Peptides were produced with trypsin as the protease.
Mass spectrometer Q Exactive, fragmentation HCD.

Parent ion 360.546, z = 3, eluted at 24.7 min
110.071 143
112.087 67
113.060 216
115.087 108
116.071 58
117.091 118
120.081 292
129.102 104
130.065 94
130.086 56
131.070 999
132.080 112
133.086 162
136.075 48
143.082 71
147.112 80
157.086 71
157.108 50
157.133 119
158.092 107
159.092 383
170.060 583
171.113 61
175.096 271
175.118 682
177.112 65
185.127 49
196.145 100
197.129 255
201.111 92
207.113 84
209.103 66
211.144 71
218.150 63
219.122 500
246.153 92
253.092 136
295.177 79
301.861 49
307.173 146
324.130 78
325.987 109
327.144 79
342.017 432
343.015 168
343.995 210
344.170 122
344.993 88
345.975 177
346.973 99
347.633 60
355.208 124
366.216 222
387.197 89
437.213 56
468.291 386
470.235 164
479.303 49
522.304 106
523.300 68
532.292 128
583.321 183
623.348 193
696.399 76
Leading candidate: QLAALIDHAK
Confidence: fairly high
Modifications: none; Monoisotopic mass: 1078.6135 Da; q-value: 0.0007; Observed mass: 1078.616 Da; Residues the ladder does not order: Q1-A4
Marked peaks:
147.112: y1 +K
218.150: y2 +A
355.208: y3 +H
470.235: y4 +D
583.321: y5 +I
696.399: y6 +L
129.102: y1-H2O
130.086: y1-NH3
295.177: b3-H2O
366.216: b4-H2O
479.303: b5-H2O
110.071: imm(H)